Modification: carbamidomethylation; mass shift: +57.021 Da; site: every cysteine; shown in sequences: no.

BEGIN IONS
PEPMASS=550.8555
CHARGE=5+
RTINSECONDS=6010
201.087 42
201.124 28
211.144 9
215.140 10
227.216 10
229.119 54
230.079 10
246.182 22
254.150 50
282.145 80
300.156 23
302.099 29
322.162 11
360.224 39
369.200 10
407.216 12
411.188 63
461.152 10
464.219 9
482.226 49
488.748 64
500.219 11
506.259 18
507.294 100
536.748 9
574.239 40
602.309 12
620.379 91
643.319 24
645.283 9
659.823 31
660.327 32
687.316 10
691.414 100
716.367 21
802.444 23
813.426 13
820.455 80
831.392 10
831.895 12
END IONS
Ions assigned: 369.200 (y3), 506.259 (y4), 643.319 (y5), 322.162 (y5++), 813.426 (y7), 407.216 (y7++), 488.748 (y8++), 602.309 (y10++), 659.823 (y11++), 716.367 (y12++), 831.392 (y14++), 201.124 (b2), 574.239 (b5), 687.316 (b6), 302.099 (internal ADD), 461.152 (internal SDEE), 660.327 (y11++ 13C), 831.895 (y14++ 13C)
Top candidate: LSDEEIAEMADDIDNLYGLHHGHR [0.99]
PTMs: none
Elemental formula: C116H176N34O42S
Calculated mass: 2749.2402 Da
Intensity explained: 30%
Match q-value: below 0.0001
Protein: Uncharacterized protein (Pden_0351, A1AYX1)
Protein positions: 5-28
Protein's organism: Paracoccus denitrificans
Precursor neutral mass: 2749.241 Da

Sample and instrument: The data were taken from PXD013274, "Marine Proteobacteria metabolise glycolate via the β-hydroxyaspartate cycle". Sampled organism(s): Paracoccus denitrificans PD1222. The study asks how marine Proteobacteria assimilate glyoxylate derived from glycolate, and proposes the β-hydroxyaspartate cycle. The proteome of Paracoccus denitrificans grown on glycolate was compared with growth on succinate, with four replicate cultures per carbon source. Protein cleavage by trypsin. Source instrument: Q Exactive.